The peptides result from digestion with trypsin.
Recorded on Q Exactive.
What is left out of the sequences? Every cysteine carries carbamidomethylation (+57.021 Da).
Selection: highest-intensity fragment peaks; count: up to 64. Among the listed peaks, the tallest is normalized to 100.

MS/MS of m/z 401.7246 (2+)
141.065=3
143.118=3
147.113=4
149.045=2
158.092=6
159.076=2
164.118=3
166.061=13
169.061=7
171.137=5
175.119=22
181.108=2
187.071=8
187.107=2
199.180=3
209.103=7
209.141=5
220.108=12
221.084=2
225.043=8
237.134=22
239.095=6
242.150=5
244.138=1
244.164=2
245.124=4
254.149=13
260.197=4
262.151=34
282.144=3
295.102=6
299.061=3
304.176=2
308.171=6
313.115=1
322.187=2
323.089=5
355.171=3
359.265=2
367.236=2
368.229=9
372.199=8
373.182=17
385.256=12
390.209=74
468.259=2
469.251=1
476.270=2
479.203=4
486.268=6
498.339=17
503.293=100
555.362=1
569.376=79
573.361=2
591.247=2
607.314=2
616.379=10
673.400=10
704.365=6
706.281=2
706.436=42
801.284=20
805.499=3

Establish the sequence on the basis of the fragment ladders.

The precursor has m/z 401.7246 and charge 2+, which gives a neutral mass of 801.435 Da.

For the y series, read from the C-terminus and start from water plus a proton (19.018):
y1 175.119: +156.101 = R
y2 262.151: +87.032 = S
y3 390.209: +128.058 = Q
y4 503.293: +113.084 = L/I
y5 616.379: +113.086 = L/I
y6 673.400: +57.021 = G
The last y ion falls 129.04 short of MH+, which corresponds to E

The assignment is EGILQSR, and calculation gives its mass as 801.434 Da. The mass differences alone cannot distinguish L from I.

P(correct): 99%
Marked peaks:
m/z 158.092: y1-NH3
m/z 159.076: a2
m/z 169.061: b2-H2O
m/z 175.119: y1
m/z 187.071: b2
m/z 242.150: internal LQ
m/z 244.138: y2-H2O
m/z 245.124: y2-NH3
m/z 262.151: y2
m/z 282.144: b3-H2O
m/z 372.199: y3-H2O
m/z 373.182: y3-NH3
m/z 390.209: y3
m/z 486.268: y4-NH3
m/z 503.293: y4
m/z 616.379: y5
m/z 673.400: y6